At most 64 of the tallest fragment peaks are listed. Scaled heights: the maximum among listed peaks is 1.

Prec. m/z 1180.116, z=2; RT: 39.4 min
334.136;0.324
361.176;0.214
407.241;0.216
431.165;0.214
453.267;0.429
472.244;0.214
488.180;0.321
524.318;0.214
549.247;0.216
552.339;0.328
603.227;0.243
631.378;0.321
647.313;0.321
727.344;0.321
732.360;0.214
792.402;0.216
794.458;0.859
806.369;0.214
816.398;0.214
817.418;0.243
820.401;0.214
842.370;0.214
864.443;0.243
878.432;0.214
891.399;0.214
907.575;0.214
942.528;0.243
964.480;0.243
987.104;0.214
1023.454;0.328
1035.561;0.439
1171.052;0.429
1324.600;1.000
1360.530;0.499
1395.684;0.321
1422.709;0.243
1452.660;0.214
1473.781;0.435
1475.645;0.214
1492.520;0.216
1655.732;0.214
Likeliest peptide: IPLEVLEIQSGSYLGEDDIIR
How sure: high
Molecular formula: C105H171N25O36; Intensity explained: 30%; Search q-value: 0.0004
Peak annotations: b4 (453.267) | b5 (552.339) | b7 (794.458) | y7 (817.418) | b8 (907.575) | b9 (1035.561) | y12 (1324.600) | y13 (1452.660)

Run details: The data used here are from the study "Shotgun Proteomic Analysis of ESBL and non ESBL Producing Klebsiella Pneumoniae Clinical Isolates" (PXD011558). This sample is of Klebsiella pneumoniae subsp. pneumoniae KP5-1 origin. Protein cleavage by trypsin. For these measurements the instrument was TripleTOF 5600.